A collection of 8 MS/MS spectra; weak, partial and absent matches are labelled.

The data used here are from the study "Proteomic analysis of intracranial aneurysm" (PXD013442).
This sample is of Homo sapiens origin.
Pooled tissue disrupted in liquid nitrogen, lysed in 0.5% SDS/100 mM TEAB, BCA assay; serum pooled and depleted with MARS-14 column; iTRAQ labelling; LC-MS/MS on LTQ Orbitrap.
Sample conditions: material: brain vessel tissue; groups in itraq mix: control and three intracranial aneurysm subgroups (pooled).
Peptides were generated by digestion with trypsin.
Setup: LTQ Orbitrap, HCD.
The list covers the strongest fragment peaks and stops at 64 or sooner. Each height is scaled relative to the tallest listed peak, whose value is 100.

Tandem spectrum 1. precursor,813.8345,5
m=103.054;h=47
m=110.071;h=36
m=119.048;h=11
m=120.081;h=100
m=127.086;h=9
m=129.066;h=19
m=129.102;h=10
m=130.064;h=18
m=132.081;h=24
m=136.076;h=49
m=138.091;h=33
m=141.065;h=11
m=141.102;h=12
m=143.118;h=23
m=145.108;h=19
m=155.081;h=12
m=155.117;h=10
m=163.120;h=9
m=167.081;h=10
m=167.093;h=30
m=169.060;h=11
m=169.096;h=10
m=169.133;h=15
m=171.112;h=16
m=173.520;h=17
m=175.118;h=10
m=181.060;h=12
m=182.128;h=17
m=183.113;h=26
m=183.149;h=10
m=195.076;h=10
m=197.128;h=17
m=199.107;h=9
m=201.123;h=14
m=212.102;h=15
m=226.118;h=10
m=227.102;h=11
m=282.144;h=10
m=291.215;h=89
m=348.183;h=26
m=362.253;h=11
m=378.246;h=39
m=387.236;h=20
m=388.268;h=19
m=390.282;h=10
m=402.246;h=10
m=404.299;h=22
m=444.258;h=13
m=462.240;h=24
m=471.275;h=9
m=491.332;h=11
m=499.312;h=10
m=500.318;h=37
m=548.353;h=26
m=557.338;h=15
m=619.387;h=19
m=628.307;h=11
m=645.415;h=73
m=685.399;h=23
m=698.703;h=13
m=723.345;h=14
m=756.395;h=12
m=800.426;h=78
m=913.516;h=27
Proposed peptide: [iTRAQ4plex]-LEIGQDLIQVAVAQYADTVRPEFYFNTH[Carbamidomethyl]PTK[iTRAQ4plex]R - 0.35
Explained peaks: 175.118 -> y1, 645.415 -> y4, 756.395 -> y10++, 698.703 -> y15+++, 387.236 -> b2, 500.318 -> b3, 557.338 -> b4, 685.399 -> b5, 800.426 -> b6, 913.516 -> b7, 110.071 -> imm(H), 120.081 -> imm(F), 136.076 -> imm(Y), 145.108 -> cleaved tag

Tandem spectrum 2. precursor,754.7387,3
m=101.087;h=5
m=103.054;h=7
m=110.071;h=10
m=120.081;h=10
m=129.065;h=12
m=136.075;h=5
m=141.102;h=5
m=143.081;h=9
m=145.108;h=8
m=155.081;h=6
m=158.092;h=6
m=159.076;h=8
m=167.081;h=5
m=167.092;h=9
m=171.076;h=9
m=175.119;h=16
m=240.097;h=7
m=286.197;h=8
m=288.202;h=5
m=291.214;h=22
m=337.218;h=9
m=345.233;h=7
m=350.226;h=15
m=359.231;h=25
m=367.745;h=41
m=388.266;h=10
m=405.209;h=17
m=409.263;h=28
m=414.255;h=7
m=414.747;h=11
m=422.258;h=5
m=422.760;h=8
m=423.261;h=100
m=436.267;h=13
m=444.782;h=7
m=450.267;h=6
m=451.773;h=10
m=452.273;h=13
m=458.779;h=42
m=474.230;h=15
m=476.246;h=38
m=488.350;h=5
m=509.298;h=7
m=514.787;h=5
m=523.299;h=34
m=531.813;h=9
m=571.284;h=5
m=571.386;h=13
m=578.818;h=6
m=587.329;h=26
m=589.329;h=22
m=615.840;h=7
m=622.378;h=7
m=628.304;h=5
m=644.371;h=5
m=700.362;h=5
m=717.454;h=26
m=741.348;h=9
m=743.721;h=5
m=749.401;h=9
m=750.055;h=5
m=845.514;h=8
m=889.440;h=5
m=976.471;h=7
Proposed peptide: [iTRAQ4plex]-K[iTRAQ4plex]ATQQAEQLSNE[Carbamidomethyl]LATER - 0.70
Explained peaks: 175.119 -> y1, 405.209 -> y3, 476.246 -> y4, 589.329 -> y5, 889.440 -> y7, 976.471 -> y8, 488.350 -> b2, 717.454 -> b4, 359.231 -> b4++, 845.514 -> b5, 423.261 -> b5++, 458.779 -> b6++, 523.299 -> b7++, 587.329 -> b8++, 158.092 -> y1-NH3, 571.386 -> b3-H2O, 286.197 -> b3-H2O++, 350.226 -> b4-H2O++, 414.255 -> b5-H2O++, 414.747 -> b5-NH3++, 450.267 -> b6-NH3++, 514.787 -> b7-NH3++, 578.818 -> b8-NH3++

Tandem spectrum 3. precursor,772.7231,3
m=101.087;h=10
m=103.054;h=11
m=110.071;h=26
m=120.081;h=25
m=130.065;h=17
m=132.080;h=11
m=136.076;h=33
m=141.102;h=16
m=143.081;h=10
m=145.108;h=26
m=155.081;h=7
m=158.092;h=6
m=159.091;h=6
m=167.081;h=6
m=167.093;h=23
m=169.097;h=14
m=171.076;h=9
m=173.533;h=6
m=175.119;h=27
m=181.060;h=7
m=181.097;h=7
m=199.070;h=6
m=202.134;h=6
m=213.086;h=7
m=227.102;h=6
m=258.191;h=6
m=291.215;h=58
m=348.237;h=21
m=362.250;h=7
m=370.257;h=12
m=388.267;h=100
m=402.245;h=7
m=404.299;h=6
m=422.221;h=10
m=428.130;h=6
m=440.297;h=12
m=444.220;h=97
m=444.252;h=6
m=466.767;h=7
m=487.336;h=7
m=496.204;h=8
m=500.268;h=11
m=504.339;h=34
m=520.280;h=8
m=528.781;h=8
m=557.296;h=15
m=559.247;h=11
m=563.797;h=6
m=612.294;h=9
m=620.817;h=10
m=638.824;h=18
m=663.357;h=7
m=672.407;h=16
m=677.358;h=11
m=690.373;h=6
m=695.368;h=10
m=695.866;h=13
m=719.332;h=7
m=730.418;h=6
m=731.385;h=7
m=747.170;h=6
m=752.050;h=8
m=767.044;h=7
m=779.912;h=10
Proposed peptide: [iTRAQ4plex]-LISVDTEHSNIYLQN[Deamidated]GPDR - 0.99
Explained peaks: 175.119 -> y1, 444.220 -> y4, 559.247 -> y5, 258.191 -> b1, 672.407 -> b5, 520.280 -> b8++, 563.797 -> b9++, 620.817 -> b10++, 677.358 -> b11++, 158.092 -> y1-NH3, 440.297 -> b3-H2O, 767.044 -> parent-NH3+++, 110.071 -> imm(H), 136.076 -> imm(Y), 145.108 -> cleaved tag

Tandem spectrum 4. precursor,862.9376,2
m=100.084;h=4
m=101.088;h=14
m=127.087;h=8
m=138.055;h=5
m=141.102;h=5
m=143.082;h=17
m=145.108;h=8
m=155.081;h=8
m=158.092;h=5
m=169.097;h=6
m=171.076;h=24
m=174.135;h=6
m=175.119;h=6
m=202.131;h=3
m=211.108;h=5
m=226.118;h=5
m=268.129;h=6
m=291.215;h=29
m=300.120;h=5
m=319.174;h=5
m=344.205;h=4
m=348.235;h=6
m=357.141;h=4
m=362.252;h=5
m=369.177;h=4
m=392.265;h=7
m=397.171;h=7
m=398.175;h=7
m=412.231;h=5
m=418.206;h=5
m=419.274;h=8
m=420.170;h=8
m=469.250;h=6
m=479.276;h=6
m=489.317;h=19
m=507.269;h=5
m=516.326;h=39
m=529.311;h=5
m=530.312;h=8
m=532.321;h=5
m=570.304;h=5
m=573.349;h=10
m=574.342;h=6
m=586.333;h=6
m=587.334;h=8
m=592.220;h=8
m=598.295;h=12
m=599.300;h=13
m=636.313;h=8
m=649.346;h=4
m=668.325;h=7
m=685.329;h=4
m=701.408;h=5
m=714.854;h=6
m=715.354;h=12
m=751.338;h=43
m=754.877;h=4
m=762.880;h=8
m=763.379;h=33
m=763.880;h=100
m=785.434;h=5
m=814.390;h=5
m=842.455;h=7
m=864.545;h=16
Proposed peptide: [iTRAQ4plex]-GPP[Oxidation]GESGAAGPTGPIGSR - 0.40
Explained peaks: 175.119 -> y1, 319.174 -> y3, 529.311 -> y5, 586.333 -> y6, 202.131 -> b1, 412.231 -> b3, 469.250 -> b4, 598.295 -> b5, 685.329 -> b6, 158.092 -> y1-NH3, 174.135 -> a1, 570.304 -> a5, 145.108 -> cleaved tag

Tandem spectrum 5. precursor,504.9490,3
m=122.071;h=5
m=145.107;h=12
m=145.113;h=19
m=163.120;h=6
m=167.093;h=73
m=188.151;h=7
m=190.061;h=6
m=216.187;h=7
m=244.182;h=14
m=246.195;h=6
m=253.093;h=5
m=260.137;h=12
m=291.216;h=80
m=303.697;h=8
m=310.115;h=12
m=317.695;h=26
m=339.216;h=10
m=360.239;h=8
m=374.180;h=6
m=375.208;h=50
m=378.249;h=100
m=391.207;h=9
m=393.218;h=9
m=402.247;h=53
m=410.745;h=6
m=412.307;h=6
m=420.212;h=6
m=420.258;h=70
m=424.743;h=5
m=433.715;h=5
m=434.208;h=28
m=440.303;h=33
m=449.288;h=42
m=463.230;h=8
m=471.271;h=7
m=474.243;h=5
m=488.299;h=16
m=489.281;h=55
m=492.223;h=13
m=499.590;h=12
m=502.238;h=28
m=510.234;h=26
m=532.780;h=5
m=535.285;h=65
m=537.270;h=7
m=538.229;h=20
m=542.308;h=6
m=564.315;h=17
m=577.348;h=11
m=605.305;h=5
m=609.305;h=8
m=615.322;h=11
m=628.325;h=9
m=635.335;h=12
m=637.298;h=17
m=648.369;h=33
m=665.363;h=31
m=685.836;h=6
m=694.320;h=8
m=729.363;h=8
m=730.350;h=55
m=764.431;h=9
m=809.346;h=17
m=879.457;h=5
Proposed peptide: [iTRAQ4plex]-VPVH[Carbamidomethyl]DVTDASK[iTRAQ4plex] - 0.75
Explained peaks: 291.216 -> y1, 378.249 -> y2, 449.288 -> y3, 564.315 -> y4, 665.363 -> y5, 764.431 -> y6, 879.457 -> y7, 537.270 -> y8++, 635.335 -> y10++, 244.182 -> b1, 440.303 -> b3, 317.695 -> b4++, 375.208 -> b5++, 424.743 -> b6++, 532.780 -> b8++, 360.239 -> y2-H2O, 216.187 -> a1, 412.307 -> a3, 510.234 -> int(H[Carbamidomethyl]DVT), 605.305 -> int(PVH[Carbamidomethyl]DV)

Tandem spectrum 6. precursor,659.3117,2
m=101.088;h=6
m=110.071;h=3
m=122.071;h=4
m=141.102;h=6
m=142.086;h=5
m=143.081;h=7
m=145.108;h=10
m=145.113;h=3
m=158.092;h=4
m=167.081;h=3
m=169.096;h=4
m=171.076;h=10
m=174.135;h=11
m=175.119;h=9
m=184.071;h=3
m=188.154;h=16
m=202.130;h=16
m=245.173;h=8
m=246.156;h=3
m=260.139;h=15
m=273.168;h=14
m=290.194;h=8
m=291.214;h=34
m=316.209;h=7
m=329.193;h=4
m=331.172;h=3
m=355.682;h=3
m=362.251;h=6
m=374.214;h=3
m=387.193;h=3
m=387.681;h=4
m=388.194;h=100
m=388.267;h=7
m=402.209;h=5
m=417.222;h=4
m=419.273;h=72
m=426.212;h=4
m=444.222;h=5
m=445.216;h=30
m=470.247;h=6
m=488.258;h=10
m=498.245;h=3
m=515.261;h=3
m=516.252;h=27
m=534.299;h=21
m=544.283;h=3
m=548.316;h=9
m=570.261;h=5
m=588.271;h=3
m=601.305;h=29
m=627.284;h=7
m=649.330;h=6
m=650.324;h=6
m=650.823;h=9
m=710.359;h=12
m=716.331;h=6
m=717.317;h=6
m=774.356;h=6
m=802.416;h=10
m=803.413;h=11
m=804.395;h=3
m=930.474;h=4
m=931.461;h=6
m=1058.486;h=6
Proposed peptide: [iTRAQ4plex]-DPSASN[Deamidated]GGGSPAR - 0.90
Explained peaks: 175.119 -> y1, 246.156 -> y2, 544.283 -> y6, 601.305 -> y7, 716.331 -> y8, 1058.486 -> y12, 260.139 -> b1, 444.222 -> b3, 515.261 -> b4, 717.317 -> b6, 158.092 -> y1-NH3, 426.212 -> b3-H2O, 329.193 -> a2, 145.108 -> cleaved tag

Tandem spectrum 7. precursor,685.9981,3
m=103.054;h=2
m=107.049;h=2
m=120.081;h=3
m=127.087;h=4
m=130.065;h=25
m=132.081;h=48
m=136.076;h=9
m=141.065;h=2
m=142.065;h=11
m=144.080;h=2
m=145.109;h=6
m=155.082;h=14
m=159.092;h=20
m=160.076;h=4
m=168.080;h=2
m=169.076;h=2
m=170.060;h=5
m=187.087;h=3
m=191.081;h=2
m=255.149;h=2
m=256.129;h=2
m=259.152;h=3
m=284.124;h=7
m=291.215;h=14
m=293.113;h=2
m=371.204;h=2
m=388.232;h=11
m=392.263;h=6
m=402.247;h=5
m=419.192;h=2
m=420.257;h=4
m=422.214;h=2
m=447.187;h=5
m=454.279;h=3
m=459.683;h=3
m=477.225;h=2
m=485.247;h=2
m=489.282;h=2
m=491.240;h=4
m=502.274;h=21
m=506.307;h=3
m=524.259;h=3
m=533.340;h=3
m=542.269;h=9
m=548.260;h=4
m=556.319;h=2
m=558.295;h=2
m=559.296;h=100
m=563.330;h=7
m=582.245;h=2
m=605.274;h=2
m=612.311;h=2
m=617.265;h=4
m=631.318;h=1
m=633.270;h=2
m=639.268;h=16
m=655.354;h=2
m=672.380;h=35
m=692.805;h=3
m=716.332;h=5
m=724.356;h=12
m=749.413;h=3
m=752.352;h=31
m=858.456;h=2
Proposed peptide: [iTRAQ4plex]-NYC[Carbamidomethyl]GLPGEYWLGND[Dehydrated]K[iTRAQ4plex] - 0.90
Explained peaks: 291.215 -> y1, 388.232 -> y2, 502.274 -> y3, 559.296 -> y4, 672.380 -> y5, 858.456 -> y6, 259.152 -> b1, 422.214 -> b2, 582.245 -> b3, 639.268 -> b4, 752.352 -> b5, 371.204 -> y2-NH3, 485.247 -> y3-NH3, 542.269 -> y4-NH3, 655.354 -> y5-NH3, 724.356 -> a5, 127.087 -> int(PG-CO), 155.082 -> int(PG), 284.124 -> int(PGE), 293.113 -> int(EY), 447.187 -> int(PGEY), 633.270 -> int(PGEYW), 136.076 -> imm(Y), 159.092 -> imm(W), 145.109 -> cleaved tag

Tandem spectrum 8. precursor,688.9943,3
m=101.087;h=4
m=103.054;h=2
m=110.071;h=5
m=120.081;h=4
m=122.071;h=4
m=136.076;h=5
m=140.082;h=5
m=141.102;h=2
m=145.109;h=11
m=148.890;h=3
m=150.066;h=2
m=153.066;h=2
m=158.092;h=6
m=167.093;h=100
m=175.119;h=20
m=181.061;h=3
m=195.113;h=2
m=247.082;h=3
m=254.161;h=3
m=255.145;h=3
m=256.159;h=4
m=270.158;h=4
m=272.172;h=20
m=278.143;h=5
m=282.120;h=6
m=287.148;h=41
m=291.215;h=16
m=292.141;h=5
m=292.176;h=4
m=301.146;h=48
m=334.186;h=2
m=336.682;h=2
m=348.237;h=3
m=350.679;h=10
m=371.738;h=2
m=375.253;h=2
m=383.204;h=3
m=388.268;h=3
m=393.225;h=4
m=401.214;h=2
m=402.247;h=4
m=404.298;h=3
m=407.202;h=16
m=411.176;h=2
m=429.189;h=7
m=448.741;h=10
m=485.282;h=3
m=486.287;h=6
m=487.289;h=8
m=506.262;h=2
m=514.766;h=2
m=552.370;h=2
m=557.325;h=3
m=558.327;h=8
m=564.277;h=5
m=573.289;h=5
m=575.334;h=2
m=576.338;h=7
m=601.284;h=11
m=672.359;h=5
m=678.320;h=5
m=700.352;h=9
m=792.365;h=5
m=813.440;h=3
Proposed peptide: [iTRAQ4plex]-FDH[Carbamidomethyl]VITNMNNNYEPR - 0.75
Explained peaks: 175.119 -> y1, 272.172 -> y2, 401.214 -> y3, 564.277 -> y4, 678.320 -> y5, 792.365 -> y6, 292.176 -> b1, 407.202 -> b2, 601.284 -> b3, 301.146 -> b3++, 700.352 -> b4, 350.679 -> b4++, 813.440 -> b5, 514.766 -> b7++, 158.092 -> y1-NH3, 254.161 -> y2-H2O, 255.145 -> y2-NH3, 383.204 -> y3-H2O, 292.141 -> b3-H2O++, 448.741 -> b6-H2O++, 573.289 -> a3, 672.359 -> a4, 110.071 -> imm(H), 120.081 -> imm(F), 136.076 -> imm(Y), 145.109 -> cleaved tag